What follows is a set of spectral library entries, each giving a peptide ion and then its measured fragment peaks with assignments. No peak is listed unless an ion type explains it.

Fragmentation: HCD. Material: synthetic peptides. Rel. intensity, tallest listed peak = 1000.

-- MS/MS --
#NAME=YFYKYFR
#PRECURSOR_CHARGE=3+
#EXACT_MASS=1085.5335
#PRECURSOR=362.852
120.081|276 Imm-F
136.076|1000 Imm-Y
175.119|61 y1+
283.144|327 a2+
292.165|43 int YK
298.663|52 y4-NH3++
305.160|16 y2-NH3+
307.176|83 y4++
311.139|49 b2+
322.187|115 y2+
380.195|11 y5-NH3++
388.708|161 y5++
462.242|181 y6++
468.225|13 y3-NH3+
485.251|456 y3+
596.318|20 y4-NH3+
613.346|393 y4+
776.408|95 y5+
Match confidence: 0.99

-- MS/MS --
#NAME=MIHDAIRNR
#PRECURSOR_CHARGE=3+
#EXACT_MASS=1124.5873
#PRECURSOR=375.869
110.071|67 Imm-H
175.119|23 y1+
217.137|319 a2+
245.132|21 b2+
251.151|18 int IH
253.093|41 int HD
289.161|13 y2+
294.495|293 y7+++
315.196|198 y5++
332.190|69 y8+++
354.193|34 a3+
370.195|15 parent-NH3+++
372.709|166 y6++
382.188|12 b3+
428.235|16 y3-NH3+
432.234|35 y7-H2O++
432.726|130 y7-NH3++
441.238|1000 y7++
489.268|30 y8-NH3++
497.781|353 y8++
612.357|19 y5-NH3+
629.384|21 y5+
727.383|39 y6-NH3+
744.410|19 y6+
Match confidence: 0.99

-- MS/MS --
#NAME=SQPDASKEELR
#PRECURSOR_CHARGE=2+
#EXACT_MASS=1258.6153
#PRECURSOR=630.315
102.055|78 Imm-E
175.119|76 y1+
185.091|83 int PD-CO
199.071|65 b2-NH3+
213.087|153 int PD
216.098|332 b2+
231.097|115 int EE-CO
241.082|132 int EE-H2O
259.092|72 int EE
284.124|46 int PDA
288.202|84 y2+
416.729|86 y7++
474.241|77 y8++
513.765|67 y9-H2O++
522.770|1000 y9++
546.286|67 y4+
578.288|67 y10-NH3++
621.311|35 parent-H2O++
674.382|88 y5+
761.416|94 y6+
832.455|152 y7+
929.468|113 y8-H2O+
947.477|80 y8+
1044.531|911 y9+
Match confidence: 0.99